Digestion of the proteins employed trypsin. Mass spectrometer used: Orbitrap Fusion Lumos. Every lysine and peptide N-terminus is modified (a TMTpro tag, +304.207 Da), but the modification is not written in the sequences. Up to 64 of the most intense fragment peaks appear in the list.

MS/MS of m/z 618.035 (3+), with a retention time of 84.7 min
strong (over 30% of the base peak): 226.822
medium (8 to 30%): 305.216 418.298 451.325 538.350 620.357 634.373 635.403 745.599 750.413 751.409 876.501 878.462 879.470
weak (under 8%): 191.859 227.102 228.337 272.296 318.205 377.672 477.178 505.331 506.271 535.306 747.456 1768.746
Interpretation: Q[Deamidated]TVLEIIDPSK [0.98]
Mods: deamidation on Q1
Calculated monoisotopic mass: 1851.0850 Da
Share of listed intensity explained: 29%
Protein: Lon protease (lon, Q6MH16)
Protein positions: 179-189
Observed mass: 1851.083 Da
Order not shown by the fragments: Q1-T2, I6-D8
Peaks accounted for: cleaved tag at 305.216 | y3 2+ at 318.205 | y1 at 451.325 | b2 at 535.306 | y2 at 538.350 | b3 at 634.373 | y3 at 635.403 | b4 at 747.456 | b5 at 876.501